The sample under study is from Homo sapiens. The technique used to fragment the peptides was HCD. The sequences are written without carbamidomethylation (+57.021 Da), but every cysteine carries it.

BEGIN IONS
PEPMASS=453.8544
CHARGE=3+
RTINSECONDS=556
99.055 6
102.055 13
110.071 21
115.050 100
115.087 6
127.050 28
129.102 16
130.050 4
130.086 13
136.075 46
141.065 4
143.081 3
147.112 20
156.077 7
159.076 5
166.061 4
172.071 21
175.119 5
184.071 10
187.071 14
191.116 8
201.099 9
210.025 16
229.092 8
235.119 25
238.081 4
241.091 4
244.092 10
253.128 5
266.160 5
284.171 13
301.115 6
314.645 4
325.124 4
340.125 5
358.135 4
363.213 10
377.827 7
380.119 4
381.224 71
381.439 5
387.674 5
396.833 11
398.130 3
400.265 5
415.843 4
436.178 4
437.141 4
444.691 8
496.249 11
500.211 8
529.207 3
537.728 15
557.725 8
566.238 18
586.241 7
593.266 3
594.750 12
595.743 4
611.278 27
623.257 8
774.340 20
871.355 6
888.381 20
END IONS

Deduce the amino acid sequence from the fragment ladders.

With a charge of 3+, the precursor at m/z 453.8544 amounts to 1358.541 Da as a neutral molecule.

Beginning at water plus a proton (19.018), read the y ions from the C-terminus:
y1 147.112: +128.094 = K
y2 284.171: +137.059 = H
y3 381.224: +97.053 = P
y4 496.249: +115.025 = D
y5 611.278: +115.029 = D
y6 774.340: +163.062 = Y
y7 888.381: +114.041 = N
End of the y ladder to MH+: 471.17 = an open gap

Starting from a proton (1.007), the b series reads from the N-terminus:
b ion 115.050: +114.043 = a gap consistent with N, or G + G
b ion 172.071: +57.021 = G
b ion 229.092: +57.021 = G

Across the two ladders, b 229.092 to the complement of y 888.381: 243.08 = a gap (could be D + Q, or E + N, or G + W, in either order)

These singly charged ions give only part of the sequence: <gap 114.043>GG<gap 243.08>NYDDPHK.

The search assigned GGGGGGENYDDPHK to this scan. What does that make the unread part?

The gap of 114.043 is GG, calculated 114.043.
The gap of 243.08 is GGE, calculated 243.086.
Whole peptide: calculated 1358.549 Da, measured 1358.541.

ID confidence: confident, 99%
Annotation:
102.055,imm. E
110.071,imm. H
115.050,b2
129.102,y1-H2O
130.086,y1-NH3
136.075,imm. Y
147.112,y1
159.076,int GE-CO
172.071,b3
187.071,int GE
191.116,y3²⁺
201.099,a4
229.092,b4
235.119,int PH
244.092,int EN
266.160,y2-H2O
284.171,y2
301.115,int GEN
325.124,b6-H2O
358.135,int GGEN
363.213,y3-H2O
381.224,y3
387.674,y6²⁺
396.833,y11³⁺
415.843,y12³⁺
436.178,y7-NH3²⁺
444.691,y7²⁺
496.249,y4
500.211,y8-H2O²⁺
537.728,y9²⁺
557.725,y10-NH3²⁺
566.238,y10²⁺
586.241,y11-NH3²⁺
593.266,y5-H2O
594.750,y11²⁺
611.278,y5
623.257,y12²⁺
774.340,y6
871.355,y7-NH3
888.381,y7